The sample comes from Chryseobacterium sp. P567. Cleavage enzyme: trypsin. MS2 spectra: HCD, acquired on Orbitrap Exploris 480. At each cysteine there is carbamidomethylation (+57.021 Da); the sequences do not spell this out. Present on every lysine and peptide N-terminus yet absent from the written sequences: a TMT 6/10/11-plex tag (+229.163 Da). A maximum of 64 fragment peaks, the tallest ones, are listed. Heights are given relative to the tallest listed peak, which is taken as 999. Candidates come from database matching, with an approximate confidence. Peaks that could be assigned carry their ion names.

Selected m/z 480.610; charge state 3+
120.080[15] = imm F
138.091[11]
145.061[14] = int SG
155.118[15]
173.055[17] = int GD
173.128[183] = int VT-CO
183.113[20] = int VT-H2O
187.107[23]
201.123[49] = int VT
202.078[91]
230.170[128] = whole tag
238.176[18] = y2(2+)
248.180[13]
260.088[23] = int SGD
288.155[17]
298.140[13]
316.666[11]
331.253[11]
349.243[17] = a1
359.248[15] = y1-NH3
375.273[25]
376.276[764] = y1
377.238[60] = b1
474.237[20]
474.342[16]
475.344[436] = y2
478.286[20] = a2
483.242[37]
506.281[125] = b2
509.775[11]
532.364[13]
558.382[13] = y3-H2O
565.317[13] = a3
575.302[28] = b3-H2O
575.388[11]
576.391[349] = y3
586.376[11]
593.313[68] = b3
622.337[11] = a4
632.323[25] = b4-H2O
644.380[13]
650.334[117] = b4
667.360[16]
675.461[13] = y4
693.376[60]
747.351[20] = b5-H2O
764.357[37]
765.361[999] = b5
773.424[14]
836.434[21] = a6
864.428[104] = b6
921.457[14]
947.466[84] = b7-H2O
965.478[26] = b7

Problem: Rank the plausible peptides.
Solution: FESGDVTVK
P(correct): 99%